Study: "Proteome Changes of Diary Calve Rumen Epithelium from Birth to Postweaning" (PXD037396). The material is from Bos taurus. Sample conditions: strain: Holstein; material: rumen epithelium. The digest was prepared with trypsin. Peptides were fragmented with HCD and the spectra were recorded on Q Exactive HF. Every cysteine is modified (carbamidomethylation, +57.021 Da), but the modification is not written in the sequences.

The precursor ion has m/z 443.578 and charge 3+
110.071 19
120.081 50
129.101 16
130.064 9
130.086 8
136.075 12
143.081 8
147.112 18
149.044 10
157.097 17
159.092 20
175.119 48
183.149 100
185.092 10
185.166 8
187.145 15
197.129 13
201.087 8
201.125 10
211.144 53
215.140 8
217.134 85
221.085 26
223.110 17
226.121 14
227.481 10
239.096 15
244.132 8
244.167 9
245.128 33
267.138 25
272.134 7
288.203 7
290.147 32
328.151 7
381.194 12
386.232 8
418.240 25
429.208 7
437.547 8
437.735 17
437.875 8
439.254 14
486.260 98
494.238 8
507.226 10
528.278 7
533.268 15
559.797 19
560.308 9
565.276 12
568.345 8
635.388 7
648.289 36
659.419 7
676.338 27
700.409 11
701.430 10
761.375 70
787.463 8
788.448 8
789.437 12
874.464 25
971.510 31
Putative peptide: LPFPIIDDKN(+0.98)R
Conf.: confident, 99%
Modified residues: deamidation on N10 | Elemental formula: C61H97N15O18 | Bond coverage: 9 of 10 | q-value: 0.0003
What each peak is:
F immonium	120.081
y1	175.119
a2	183.149
b2	211.144
int. PF-CO	217.134
int. PF	245.128
y4(2+)	267.138
y2-H2O	272.134
y2	290.147
y6(2+)	381.194
y3	418.240
y7(2+)	437.735
int. PIID	439.254
y8(2+)	486.260
y4	533.268
y9(2+)	559.797
b5	568.345
y5	648.289
y6	761.375
y7	874.464
y8	971.510